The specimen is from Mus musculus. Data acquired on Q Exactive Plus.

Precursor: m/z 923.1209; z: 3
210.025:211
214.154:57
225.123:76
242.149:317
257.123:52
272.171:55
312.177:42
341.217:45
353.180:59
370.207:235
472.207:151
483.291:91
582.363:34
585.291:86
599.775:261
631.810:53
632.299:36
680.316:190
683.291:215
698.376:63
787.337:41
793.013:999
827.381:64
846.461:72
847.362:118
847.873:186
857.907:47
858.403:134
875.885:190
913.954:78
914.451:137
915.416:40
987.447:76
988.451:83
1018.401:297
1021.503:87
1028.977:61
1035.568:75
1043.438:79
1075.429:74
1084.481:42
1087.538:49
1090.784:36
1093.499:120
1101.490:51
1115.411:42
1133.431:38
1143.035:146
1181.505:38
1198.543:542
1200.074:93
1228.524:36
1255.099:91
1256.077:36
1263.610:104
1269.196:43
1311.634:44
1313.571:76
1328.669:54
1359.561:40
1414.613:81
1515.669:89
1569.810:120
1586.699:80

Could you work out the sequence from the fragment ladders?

The precursor appears at m/z 923.1209 with charge 3+; its neutral mass is 2766.341 Da.

y ladder, read from the C-terminal end, beginning with water plus a proton (19.018):
y2 312.177: +293.159 = a gap that may be H + R (this step gives no order)
y3 472.207: +160.030 = C(+57.02)
y4 585.291: +113.084 = L/I
y5 698.376: +113.085 = L/I
y6 858.403: +160.027 = C(+57.02)
y7 987.447: +129.044 = E
y8 1101.490: +114.043 = N
y9 1198.543: +97.053 = P
y10 1313.571: +115.028 = D
y11 1414.613: +101.042 = T
y12 1515.669: +101.056 = T
y13 1586.699: +71.030 = A
Delta mass, final y ion to intact peptide (MH+): 1180.65 = a gap of unknown composition

The b ladder begins at 1.007 (a proton) and is read from the N-terminus:
b2 242.149: +241.142 = a gap that may be L/I + Q (this step gives no order)
b3 370.207: +128.058 = Q
b4 483.291: +113.084 = L/I
b5 582.363: +99.072 = V
b 1569.810: +987.447 = a gap of unknown composition

Given the precursor mass, the b ion at 582.363 and the y ion at 1586.699 break bonds that are 599.29 apart: a gap of unknown composition

So far the sequence reads <241.142>QLV<599.29>ATTDPNEC[Carbamidomethyl]LLC[Carbamidomethyl]<293.159>, with masses in place of the unread parts. Read L as L or I.

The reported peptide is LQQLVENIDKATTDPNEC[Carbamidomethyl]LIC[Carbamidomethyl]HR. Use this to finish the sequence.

LQ accounts for the 241.142 gap (calc. 241.143).
ENIDK accounts for the 599.29 gap (calc. 599.291).
HR accounts for the 293.159 gap (calc. 293.160).
Peptide mass: 2766.343 Da (calculated).

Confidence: confident, 99%
Marked peaks: 214.154 a2, 225.123 b2-NH3, 242.149 b2, 257.123 int(QQ), 312.177 y2, 341.217 int(QLV), 353.180 b3-NH3, 370.207 b3, 472.207 y3, 483.291 b4, 582.363 b5, 585.291 y4, 599.775 y9++, 698.376 y5, 857.907 y14++, 858.403 y6, 915.416 y15++, 987.447 y7, 988.451 y7 isotope, 1028.977 y17++, 1093.499 y18++, 1101.490 y8, 1143.035 y19++, 1198.543 y9, 1255.099 y21-NH3++, 1263.610 y21++, 1313.571 y10, 1414.613 y11, 1515.669 y12, 1569.810 b14, 1586.699 y13